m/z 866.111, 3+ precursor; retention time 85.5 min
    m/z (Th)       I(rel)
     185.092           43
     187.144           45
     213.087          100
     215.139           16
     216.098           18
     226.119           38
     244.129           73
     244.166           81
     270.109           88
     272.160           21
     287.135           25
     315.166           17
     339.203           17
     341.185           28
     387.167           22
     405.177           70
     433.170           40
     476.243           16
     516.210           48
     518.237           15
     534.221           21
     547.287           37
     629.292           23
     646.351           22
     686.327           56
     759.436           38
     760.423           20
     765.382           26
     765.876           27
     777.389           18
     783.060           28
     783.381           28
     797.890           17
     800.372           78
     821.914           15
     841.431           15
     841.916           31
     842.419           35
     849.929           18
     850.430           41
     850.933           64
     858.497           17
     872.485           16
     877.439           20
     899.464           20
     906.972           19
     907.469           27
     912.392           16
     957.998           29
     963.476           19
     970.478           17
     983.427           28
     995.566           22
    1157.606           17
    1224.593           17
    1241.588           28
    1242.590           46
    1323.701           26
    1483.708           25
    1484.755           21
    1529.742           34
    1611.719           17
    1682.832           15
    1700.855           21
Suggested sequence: AATLNTVTAAAQC[Carbamidomethyl]GGDVHVLVAGSNAK - 90%
Modified residues: carbamidomethylation on C13
Molecular formula: C108H182N34O38S
Share of listed intensity explained: 26%
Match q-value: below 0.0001
Source protein: Electron transfer flavoprotein subunit alpha (etfA, Q1LQF2)
Residues: 16-42
Precursor neutral mass: 2595.311 Da
Order not fixed by the main ion series: A1-T3, L4-V7, T8-A9, A11-Q12, G14-V17, G23-K27
Assigned peaks: 476.243 is y_5, 547.287 is y_6, 646.351 is y_7, 759.436 is y_8, 858.497 is y_9, 995.566 is y_10, 1323.701 is y_14, 1483.708 is y_15, 1682.832 is y_17, 841.916 is y_17^2+, 877.439 is y_18^2+, 963.476 is y_20^2+, 244.129 is b_3, 315.166 is y_3-NH3, 797.890 is y_16-NH3^2+, 226.119 is b_3-H2O, 339.203 is b_4-H2O, 216.098 is AGS internal, 272.160 is VTA internal, 842.419 is y_17^2+ 13C

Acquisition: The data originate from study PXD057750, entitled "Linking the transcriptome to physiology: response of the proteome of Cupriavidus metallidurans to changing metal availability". Origin (species): Cupriavidus metallidurans CH34. Peptides were produced with trypsin as the protease. Instrument: Orbitrap Exploris 480, HCD.